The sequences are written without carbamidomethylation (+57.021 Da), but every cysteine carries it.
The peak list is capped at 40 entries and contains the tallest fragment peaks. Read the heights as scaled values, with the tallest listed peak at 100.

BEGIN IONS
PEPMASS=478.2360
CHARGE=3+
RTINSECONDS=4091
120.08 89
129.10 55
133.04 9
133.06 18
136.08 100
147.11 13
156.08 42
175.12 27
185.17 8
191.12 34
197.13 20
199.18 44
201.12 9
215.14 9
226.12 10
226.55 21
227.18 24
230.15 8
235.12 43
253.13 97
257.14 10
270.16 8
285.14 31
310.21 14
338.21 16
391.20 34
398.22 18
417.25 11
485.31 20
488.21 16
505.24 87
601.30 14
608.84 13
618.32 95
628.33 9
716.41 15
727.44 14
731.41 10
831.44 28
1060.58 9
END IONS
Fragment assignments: y(1) +H = 156.08; y(2) +P = 253.13; b(3) +IFH = 398.22; y(2)-18 = 235.12; b(5)-18 = 628.33; immonium F = 120.08; immonium Y = 136.08
Possible sequences:
1) IFHFTYEEIPH - about even
Precursor neutral mass: 1431.686 Da

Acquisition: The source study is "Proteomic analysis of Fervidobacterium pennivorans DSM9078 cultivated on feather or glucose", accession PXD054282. The biological source of the sample is Fervidobacterium pennivorans DSM 9078. Recorded for this sample: strain: DSM 9078; genome: CP003260. The enzyme used for digestion was trypsin. What were the spectra measured on? Orbitrap Exploris 480.